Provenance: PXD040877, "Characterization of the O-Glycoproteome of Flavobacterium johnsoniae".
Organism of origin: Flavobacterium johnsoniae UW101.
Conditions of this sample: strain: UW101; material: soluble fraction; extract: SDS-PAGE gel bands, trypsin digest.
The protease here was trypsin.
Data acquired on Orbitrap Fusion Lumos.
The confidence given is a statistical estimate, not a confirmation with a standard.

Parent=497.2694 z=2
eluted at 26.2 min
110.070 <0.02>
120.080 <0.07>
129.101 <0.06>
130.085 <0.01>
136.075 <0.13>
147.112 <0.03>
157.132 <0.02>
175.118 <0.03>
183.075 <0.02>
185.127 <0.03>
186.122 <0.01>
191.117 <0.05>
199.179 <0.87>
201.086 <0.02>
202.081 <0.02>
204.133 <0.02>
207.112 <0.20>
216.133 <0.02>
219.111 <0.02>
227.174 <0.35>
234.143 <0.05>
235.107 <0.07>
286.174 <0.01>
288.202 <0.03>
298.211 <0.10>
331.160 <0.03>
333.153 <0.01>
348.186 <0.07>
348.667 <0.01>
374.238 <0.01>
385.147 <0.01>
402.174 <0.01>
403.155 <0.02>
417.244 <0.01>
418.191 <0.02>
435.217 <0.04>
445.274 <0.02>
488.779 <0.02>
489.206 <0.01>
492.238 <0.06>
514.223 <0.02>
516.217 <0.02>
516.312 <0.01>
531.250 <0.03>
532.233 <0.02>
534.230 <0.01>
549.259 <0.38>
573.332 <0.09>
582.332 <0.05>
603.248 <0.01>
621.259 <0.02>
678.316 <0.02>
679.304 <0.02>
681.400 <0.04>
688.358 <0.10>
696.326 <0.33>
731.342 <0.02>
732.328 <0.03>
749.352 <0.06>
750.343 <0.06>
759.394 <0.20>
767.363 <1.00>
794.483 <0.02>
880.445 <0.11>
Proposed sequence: IIAFGGSNSK
Confidence: 0.99
Modified residues: none | Intensity explained: 75% | Neutral mass: 992.524 Da | Stretches of unproven order: none
Interpreted peaks: y_1 (147.112); y_2 (234.143); y_3 (348.186); y_4 (435.217); y_5 (492.238); y_6 (549.259); y_7 (696.326); y_7 2+ (348.667); y_8 (767.363); y_9 (880.445); b_2 (227.174); b_3 (298.211); b_4 (445.274); y_1-H2O (129.101); y_1-NH3 (130.085); y_2-H2O (216.133); y_3-NH3 (331.160); y_4-NH3 (418.191); y_6-H2O (531.250); y_6-NH3 (532.233); y_7-H2O (678.316); y_7-NH3 (679.304); y_8-H2O (749.352); y_8-NH3 (750.343); a_2 (199.179); int. IA-CO (157.132); int. IA (185.127); int. AF-CO (191.117); int. SN (202.081); int. AF (219.111); int. AFGG (333.153); F immonium (120.080)